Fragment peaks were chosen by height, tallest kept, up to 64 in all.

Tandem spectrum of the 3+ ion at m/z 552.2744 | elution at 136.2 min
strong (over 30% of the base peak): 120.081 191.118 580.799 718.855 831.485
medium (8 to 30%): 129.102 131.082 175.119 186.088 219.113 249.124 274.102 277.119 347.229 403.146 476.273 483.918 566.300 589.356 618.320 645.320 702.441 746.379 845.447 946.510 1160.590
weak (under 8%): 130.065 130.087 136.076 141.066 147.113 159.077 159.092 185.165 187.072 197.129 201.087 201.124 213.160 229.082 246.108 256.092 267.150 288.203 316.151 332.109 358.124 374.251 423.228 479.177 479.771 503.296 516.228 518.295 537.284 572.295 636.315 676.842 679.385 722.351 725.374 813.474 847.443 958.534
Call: AFFESDIVQDEAKR
Confidence: confident, 99%
Modifications: none; Molecular formula: C73H111N19O25; Monoisotopic mass: 1653.7999 Da; Matched intensity: 57%; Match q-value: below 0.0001; Observed mass: 1653.801 Da; Order taken from the database: A1-F2, A12-K13
Fragment matches: 120.081 (immonium F), 175.119 (y1+), 185.165 (int. IV-CO), 191.118 (a2+), 201.087 (int. EA), 213.160 (int. IV), 219.113 (b2+), 249.124 (int. FE-CO), 277.119 (int. FE), 316.151 (int. SDI), 332.109 (int. ESD), 374.251 (y3+), 423.228 (y7++), 479.177 (int. FESD), 479.771 (y8++), 503.296 (y4+), 537.284 (y9++), 580.799 (y10++), 618.320 (y5+), 636.315 (y11-H2O++), 645.320 (y11++), 718.855 (y12++), 746.379 (y6+), 845.447 (y7+), 958.534 (y8+), 1160.590 (y10+)

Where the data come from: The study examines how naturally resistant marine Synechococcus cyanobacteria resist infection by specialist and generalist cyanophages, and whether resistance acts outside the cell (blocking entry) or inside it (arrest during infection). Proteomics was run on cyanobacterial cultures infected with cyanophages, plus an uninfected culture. Proteins extracted in 2% SDC with sonication, reduced, alkylated and digested twice with trypsin, desalted on C18 tips; label-free reverse-phase nanoLC (180 min gradient) on a Q Exactive Plus, positive mode, top-10 HCD. The peptides result from digestion with trypsin. Spectra were acquired by HCD fragmentation.